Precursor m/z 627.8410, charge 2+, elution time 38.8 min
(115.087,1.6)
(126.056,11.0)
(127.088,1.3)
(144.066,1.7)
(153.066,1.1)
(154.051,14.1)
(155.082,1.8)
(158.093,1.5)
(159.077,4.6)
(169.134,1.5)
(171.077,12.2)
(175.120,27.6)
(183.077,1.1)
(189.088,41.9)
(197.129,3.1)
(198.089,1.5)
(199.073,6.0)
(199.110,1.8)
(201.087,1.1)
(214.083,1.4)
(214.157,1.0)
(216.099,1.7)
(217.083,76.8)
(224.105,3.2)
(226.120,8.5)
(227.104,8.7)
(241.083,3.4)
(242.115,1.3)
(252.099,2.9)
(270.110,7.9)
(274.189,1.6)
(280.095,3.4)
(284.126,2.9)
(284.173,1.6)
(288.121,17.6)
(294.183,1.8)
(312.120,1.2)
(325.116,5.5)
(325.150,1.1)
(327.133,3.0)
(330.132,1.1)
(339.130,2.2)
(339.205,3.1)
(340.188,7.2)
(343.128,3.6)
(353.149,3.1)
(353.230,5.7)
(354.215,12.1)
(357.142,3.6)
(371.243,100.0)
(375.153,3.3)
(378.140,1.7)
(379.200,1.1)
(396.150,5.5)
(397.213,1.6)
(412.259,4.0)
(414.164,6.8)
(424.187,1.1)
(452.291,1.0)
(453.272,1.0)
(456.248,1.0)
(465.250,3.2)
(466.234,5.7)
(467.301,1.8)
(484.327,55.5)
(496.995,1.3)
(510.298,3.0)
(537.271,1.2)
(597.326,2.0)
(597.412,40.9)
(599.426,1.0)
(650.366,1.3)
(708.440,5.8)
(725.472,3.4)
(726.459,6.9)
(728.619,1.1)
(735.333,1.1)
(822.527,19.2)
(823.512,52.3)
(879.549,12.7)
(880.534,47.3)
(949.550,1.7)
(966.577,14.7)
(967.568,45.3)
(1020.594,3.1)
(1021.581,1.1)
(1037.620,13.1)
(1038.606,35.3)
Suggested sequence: SEASGPQ[+0.9840]LLPVR
Match probability: 0.99
Modified residues: deamidation on Q7
Calculated monoisotopic mass: 1253.6616 Da
Precursor mass error: +4.7 ppm
Protein match: NAD kinase 2, mitochondrial (NADK2, Q4G0N4)
Residues: 262-273
Organism: Homo sapiens
Stretches of unproven order: S1-E2
Interpreted peaks:
371.24 y3
217.08 b2
484.33 y4
823.51 y7
880.53 y8
967.57 y9
189.09 a2
597.41 y5
1038.61 y10
175.12 y1
288.12 b3
354.22 y3-17
227.10 internal PQ[+0.9840]
270.11 b3-18
340.19 internal PQ[+0.9840]L
726.46 y6
414.16 b5-18
199.07 b2-18
353.23 y3-18
159.08 internal AS
412.26 y7^2
357.14 b4-18
375.15 b4
224.11 internal SGP-18
1020.59 y10-18
197.13 internal PV
284.13 internal GPQ[+0.9840]
155.08 internal GP
199.11 internal PQ[+0.9840]-28
467.30 y4-17
216.10 internal ASG
949.55 y9-18
397.21 internal GPQ[+0.9840]L
274.19 y2
169.13 internal PV-28
158.09 y1-17
198.09 internal ASG-18
242.12 internal SGP
127.09 internal GP-28
1021.58 y10-17
201.09 internal EA
183.08 internal EA-18
453.27 internal PQ[+0.9840]LL

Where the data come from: This one is from Homo sapiens. The digest was prepared with trypsin. Fragmentation was carried out by HCD.